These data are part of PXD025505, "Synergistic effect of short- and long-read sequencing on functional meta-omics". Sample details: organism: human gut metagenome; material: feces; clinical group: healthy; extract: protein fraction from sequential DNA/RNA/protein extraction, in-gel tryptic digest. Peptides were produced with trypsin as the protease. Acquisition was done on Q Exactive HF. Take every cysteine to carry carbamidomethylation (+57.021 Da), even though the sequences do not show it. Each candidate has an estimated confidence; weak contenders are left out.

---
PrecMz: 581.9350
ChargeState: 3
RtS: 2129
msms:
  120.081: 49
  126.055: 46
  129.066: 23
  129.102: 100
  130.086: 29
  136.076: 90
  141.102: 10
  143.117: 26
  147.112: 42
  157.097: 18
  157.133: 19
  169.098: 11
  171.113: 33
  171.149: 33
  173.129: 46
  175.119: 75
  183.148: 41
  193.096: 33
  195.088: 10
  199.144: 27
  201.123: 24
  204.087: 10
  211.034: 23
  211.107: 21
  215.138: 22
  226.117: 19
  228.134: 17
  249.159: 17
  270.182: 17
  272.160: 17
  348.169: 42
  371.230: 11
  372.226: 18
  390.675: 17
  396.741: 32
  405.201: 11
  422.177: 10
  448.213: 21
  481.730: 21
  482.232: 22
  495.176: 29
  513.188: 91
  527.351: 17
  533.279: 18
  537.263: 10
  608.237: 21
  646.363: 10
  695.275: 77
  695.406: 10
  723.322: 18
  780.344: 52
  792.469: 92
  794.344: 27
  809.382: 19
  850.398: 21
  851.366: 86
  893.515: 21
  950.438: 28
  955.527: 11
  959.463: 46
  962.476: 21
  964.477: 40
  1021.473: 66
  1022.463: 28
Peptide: HGASCPIGLGVSCSADR
How sure: confident, 99%
Chemical formula: C69H114N24O25S2
Error: +0.2 ppm
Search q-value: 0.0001
Measured neutral mass: 1742.783 Da
Peak labels:
  175.119 y1
  448.213 y4
  608.237 y5
  695.275 y6
  794.344 y7
  851.366 y8
  1021.473 y10
  195.088 b2
  513.188 b5
  723.322 b7
  780.344 b8
  390.675 b8 2+
  950.438 b10
  495.176 b5-H2O
  228.134 internal-GLG
  270.182 internal-LGV